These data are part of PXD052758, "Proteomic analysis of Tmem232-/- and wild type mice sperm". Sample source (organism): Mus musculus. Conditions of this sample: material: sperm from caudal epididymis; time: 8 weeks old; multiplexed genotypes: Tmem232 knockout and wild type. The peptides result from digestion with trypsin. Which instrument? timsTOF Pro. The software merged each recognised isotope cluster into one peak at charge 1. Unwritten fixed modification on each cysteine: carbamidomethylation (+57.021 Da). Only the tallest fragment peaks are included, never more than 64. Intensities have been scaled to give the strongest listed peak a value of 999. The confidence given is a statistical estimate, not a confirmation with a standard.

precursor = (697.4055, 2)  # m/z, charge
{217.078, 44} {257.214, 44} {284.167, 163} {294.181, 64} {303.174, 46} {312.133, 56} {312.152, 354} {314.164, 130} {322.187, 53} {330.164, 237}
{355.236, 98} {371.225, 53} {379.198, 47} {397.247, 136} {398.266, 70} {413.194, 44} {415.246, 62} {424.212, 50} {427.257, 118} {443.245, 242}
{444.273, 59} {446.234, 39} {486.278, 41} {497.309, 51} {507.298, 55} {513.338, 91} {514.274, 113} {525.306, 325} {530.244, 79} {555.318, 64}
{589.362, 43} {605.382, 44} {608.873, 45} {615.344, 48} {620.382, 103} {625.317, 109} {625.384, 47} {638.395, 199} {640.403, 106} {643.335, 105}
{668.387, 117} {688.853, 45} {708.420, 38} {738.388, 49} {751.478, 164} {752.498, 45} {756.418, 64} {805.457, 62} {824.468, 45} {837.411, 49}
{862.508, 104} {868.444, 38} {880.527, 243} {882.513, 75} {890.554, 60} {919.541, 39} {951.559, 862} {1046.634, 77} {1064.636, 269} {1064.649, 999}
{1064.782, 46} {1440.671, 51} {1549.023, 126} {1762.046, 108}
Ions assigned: 284.167: y2, 397.247: y3, 525.306: y4, 638.395: y5, 751.478: y6, 880.527: y7, 951.559: y8, 1064.649: y9, 589.362: y10 2+, 217.078: b2, 330.164: b3, 443.245: b4, 514.274: b5, 643.335: b6, 756.418: b7, 507.298: y4-H2O, 862.508: y7-H2O, 1046.634: y9-H2O, 312.152: b3-H2O, 625.317: b6-H2O, 738.388: b7-H2O, 615.344: b11-H2O 2+
First choice: DTILAELLQIHK [99%]
Mods: none | Share of listed intensity explained: 62% | Cleavages seen: 9 of 11 | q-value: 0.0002 | Protein match: Transcriptional regulator ATRX (Atrx, Q61687) | Species: Mus musculus | Stretches of unproven order: D1-T2, H11-K12